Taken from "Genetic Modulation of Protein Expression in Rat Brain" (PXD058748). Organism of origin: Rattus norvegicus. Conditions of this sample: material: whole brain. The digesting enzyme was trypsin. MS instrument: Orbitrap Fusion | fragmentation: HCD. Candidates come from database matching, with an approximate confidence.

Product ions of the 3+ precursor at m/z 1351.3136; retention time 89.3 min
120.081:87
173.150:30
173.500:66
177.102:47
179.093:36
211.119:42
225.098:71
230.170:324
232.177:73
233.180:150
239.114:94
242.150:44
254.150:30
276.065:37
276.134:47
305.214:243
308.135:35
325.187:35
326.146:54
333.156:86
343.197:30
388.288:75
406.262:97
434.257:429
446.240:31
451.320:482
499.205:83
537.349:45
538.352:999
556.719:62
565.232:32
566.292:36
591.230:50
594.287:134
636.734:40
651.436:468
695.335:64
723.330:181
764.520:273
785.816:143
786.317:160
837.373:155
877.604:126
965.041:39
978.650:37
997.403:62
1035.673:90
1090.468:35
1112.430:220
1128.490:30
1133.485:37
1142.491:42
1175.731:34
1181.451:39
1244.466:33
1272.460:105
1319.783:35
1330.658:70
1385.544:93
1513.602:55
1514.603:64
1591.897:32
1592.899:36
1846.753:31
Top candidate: (tmtpro)-EC(cam)ENC(cam)DC(cam)LQGFQLTHSLGGGTGSGM(ox)GTLLISK(tmtpro)
Posterior probability: 99%
Formula: C156[13C]14H277N43[15N]4O58S4; Matched intensity: 77%; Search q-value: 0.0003; Protein: Tubulin beta-3 chain (Tubb3, Q4QRB4); Species: Rattus norvegicus; Observed mass: 4050.919 Da
Fragment ions: y1 451.320; y2 538.352; y3 651.436; y4 764.520; y5 877.604; y6 978.650; y7 1035.673; b1 434.257; b2 594.287; b3 723.330; b4 837.373; b5 997.403; b6 1112.430; b7 1272.460; b8 1385.544; b9 1513.602; b16^2 1142.491; y9-CH4SO 1175.731; y11-CH4SO 1319.783; y15-CH4SO 1591.897; b15-NH3^2 1090.468; b16-H2O^2 1133.485; a1 406.262; a2 566.292; a3 695.335; a7 1244.466; internal-TH-CO 211.119; internal-HS 225.098; internal-TH 239.114; internal-LQ 242.150; internal-C(cam)D 276.065; internal-FQ 276.134; internal-THS-H2O 308.135; internal-QLT-H2O 325.187; internal-THS 326.146; internal-QGF 333.156; internal-QLT 343.197; internal-LQGF 446.240; F immonium 120.081; whole tag 305.214; b9 iso1 1514.603; y15-CH4SO iso1 1592.899